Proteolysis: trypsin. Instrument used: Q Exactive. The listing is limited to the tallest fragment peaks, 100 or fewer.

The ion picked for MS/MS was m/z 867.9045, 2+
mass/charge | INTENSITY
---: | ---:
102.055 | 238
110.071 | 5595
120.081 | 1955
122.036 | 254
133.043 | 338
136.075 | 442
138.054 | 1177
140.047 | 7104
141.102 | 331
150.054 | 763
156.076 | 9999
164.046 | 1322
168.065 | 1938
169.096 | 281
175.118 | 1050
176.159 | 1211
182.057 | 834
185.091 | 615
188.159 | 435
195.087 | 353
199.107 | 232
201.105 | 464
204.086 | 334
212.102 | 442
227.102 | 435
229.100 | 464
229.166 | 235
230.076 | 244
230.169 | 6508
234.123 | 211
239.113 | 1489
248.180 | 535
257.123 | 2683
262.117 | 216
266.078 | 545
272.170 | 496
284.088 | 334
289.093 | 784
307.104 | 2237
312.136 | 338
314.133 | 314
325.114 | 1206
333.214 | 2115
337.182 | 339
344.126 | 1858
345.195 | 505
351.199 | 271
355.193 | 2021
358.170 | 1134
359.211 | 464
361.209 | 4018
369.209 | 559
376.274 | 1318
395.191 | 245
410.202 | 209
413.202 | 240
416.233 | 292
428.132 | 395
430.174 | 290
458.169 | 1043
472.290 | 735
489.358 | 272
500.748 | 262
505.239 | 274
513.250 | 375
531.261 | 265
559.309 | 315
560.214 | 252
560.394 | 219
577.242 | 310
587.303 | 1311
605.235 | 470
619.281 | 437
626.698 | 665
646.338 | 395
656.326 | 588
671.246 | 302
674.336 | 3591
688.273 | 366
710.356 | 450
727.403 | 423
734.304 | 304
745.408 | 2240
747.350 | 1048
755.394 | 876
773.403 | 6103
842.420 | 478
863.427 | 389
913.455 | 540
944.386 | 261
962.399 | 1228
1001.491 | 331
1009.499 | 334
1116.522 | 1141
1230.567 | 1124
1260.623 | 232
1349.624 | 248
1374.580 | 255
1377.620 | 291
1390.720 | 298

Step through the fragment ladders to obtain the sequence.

Taking the precursor at m/z 867.9045 with its charge of 2+, we get a neutral mass of 1733.794 Da.

y series from the C-terminal end, starting value H2O + H+ (19.018):
y1 156.076: +137.058 = H
y2 257.123: +101.047 = T
y3 358.170: +101.047 = T
y4 505.239: +147.069 = F
y5 619.281: +114.042 = N
y6 734.304: +115.023 = D
y8 962.399: +228.095 = a gap consistent with D + L/I, or E + V, or M + P, or N + N
Beyond the last y ion, up to the whole peptide (MH+): 772.40 = a stretch that the mass alone does not identify

The b-ion series, read from the N-terminus, with a start of 1.007 (one proton):
b1 361.209: +360.202 = M with the terminal +229.16
b3 587.303: +226.094 = a gap consistent with E + P
b4 674.336: +87.033 = S
b5 773.403: +99.067 = V
b7 1001.491: +228.088 = a gap consistent with M + P, or N + N
b8 1116.522: +115.031 = D
b9 1230.567: +114.045 = N
b10 1377.620: +147.053 = F
MH+ - H2O - last b ion: 339.17 = a stretch that the mass alone does not identify

What the steps support is (+229.16)-M<226.094>SV<228.088>DNFTTH; they leave the rest open.

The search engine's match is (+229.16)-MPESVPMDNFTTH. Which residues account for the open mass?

226.094: PE, 226.095 by calculation
228.088: PM, 228.093 by calculation
The peptide's calculated mass is 1733.796 Da.

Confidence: 99%
Peak annotations: 156.08 -> y(1); 257.12 -> y(2); 358.17 -> y(3); 505.24 -> y(4); 619.28 -> y(5); 734.30 -> y(6); 962.40 -> y(8); 361.21 -> b(1); 587.30 -> b(3); 674.34 -> b(4); 773.40 -> b(5); 1001.49 -> b(7); 1116.52 -> b(8); 1230.57 -> b(9); 1377.62 -> b(10); 239.11 -> y(2)-H2O; 944.39 -> y(8)-H2O; 656.33 -> b(4)-H2O; 755.39 -> b(5)-H2O; 333.21 -> a(1); 559.31 -> a(3); 646.34 -> a(4); 745.41 -> a(5); 199.11 -> internal-PE-CO; 201.11 -> internal-PM-CO; 227.10 -> internal-PE; 229.10 -> internal-PM; 230.08 -> internal-DN; 234.12 -> internal-NF-CO; 262.12 -> internal-NF; 314.13 -> internal-PES; 344.13 -> internal-PMD; 413.20 -> internal-PESV; 458.17 -> internal-PMDN; 605.24 -> internal-PMDNF; 102.06 -> immonium E; 110.07 -> immonium H; 120.08 -> immonium F; 230.17 -> intact tag